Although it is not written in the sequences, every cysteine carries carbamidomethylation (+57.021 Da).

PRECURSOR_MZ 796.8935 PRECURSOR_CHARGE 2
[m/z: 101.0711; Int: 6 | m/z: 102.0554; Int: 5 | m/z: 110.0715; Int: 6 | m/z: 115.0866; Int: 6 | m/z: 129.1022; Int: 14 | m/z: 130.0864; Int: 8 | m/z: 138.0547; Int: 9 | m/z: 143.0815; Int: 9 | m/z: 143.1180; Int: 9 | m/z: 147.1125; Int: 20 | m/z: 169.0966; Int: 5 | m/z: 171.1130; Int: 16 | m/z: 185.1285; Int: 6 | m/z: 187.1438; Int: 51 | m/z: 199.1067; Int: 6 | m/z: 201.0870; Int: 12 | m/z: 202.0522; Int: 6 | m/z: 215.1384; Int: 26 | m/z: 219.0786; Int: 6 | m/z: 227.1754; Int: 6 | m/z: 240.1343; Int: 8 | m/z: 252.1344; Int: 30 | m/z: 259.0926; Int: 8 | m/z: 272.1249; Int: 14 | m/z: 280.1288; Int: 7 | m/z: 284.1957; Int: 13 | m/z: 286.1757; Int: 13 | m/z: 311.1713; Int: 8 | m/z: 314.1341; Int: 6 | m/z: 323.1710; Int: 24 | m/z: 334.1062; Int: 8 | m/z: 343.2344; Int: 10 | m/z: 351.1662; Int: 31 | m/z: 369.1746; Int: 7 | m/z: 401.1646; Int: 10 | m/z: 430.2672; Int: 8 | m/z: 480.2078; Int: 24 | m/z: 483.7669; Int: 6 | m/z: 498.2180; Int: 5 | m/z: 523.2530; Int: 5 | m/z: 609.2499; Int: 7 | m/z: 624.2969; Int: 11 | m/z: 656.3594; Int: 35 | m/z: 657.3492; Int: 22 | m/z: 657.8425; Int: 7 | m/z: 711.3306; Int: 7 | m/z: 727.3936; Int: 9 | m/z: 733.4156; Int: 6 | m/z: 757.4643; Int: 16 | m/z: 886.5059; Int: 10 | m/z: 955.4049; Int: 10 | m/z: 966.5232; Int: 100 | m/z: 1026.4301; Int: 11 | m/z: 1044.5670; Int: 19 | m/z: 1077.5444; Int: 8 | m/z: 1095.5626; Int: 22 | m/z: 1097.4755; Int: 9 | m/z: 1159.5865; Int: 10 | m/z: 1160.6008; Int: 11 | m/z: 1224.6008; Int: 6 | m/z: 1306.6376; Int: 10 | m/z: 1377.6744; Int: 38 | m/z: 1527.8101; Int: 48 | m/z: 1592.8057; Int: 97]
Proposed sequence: EPAAEEPAAAPESPVK
Certainty: 99%
PTMs: none
Precursor mass error: -0.3 ppm
Intensity explained: 38%
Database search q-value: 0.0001
Protein match: Uncharacterized protein si:dkey-56m19.5 (si:dkey-56m19.5, A0ACD6B7M3)
Residues: 159-174
Species: Danio rerio
Precursor neutral mass: 1591.772 Da
Residues whose order the peaks leave open: E1-A4, P7-A9, P11-E12, P14-V15
Ions assigned: 966.5232 -> y10 | 656.3594 -> y6 | 351.1662 -> b4-H2O | 480.2078 -> b5-H2O | 1095.5626 -> y11 | 147.1125 -> y1 | 129.1022 -> y1-H2O | 272.1249 -> internal AAE | 343.2344 -> y3 | 401.1646 -> internal AAEE | 727.3936 -> y7 | 311.1713 -> internal PAAA | 130.0864 -> y1-NH3 | 240.1343 -> internal PAA | 1077.5444 -> y11-H2O | 430.2672 -> y4 | 609.2499 -> b6-H2O | 280.1288 -> b3-H2O | 369.1746 -> b4 | 314.1341 -> internal PES | 199.1067 -> a2 | 483.7669 -> y10²⁺ | 1224.6008 -> y12 | 102.0554 -> a1 | 498.2180 -> b5

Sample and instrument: The sample derives from Danio rerio. The study tests how loss of Opa1, the gene behind autosomal optic atrophy, affects mitochondrial proteins in vivo, using zebrafish opa1 crispant larvae. Heads of opa1 crispant and buffer-injected control larvae at about 123 hours post fertilisation were compared by label-free proteomics. Sample details: material: larval heads. Digestion of the proteins employed trypsin. The peptides were measured on Q Exactive. Fragments with a clear isotope pattern were recalculated as singly charged ions.